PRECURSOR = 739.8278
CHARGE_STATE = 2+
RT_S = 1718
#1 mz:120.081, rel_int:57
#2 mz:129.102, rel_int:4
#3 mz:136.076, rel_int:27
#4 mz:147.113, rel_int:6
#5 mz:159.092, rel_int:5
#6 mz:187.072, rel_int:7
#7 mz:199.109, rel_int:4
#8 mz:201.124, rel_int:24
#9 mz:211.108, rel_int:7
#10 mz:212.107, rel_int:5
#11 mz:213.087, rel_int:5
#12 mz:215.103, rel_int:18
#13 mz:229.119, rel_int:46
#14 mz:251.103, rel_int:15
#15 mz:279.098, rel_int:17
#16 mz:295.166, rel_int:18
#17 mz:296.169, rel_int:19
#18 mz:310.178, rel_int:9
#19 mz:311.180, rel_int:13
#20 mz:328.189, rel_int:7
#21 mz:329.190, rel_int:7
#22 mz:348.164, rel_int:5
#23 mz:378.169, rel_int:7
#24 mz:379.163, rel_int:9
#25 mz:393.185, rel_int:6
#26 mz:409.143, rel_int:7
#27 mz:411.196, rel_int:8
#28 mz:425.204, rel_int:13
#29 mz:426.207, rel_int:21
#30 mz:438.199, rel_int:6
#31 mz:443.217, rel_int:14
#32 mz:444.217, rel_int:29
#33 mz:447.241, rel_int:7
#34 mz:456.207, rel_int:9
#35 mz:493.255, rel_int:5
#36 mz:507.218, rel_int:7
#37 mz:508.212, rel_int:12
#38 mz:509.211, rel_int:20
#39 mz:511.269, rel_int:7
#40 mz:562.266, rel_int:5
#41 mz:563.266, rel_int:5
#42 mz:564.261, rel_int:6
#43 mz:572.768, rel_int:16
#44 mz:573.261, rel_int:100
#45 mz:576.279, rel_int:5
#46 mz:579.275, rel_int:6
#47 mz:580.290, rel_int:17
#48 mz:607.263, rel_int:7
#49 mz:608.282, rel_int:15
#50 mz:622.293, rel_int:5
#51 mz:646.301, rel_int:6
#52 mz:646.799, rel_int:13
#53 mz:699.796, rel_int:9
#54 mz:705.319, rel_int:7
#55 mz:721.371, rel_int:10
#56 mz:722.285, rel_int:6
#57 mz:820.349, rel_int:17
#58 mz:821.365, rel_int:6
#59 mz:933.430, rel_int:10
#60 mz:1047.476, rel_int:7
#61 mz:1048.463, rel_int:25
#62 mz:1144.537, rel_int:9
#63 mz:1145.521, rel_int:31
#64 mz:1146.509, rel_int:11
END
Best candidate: ADFPN[Deamidated]LDEENWK [firm]
Theoretical neutral mass: 1477.6361 Da; Mass error: +3.3 ppm; Bond coverage: 9 of 11; Protein: Adenylylsulfate reductase subunit A (SAMN02745219_03058, A0A1M6L506); Residues: 590-601; Residues the ladder does not order: A1-D2, N10-W11
Fragment annotation: {"573.261": "y9++", "120.081": "immonium F", "1145.521": "y9+", "1048.463": "y8+", "820.349": "y6+", "646.799": "y10++", "933.430": "y7+", "447.241": "y3+", "705.319": "y5+", "187.072": "b2+", "564.261": "y9-H2O++", "147.113": "y1+", "576.279": "y4+", "159.092": "immonium W", "129.102": "y1-H2O+"}

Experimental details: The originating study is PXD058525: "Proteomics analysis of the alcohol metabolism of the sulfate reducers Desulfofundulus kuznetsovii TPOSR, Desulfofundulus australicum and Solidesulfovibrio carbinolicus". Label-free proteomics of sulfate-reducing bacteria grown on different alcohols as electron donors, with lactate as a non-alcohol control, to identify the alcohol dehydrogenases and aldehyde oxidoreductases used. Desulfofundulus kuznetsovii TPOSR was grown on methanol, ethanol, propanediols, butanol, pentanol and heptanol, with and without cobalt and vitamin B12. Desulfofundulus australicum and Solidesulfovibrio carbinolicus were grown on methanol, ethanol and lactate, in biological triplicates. The proteins had been digested by trypsin. Fragmentation by HCD; spectra measured on Orbitrap Exploris 480.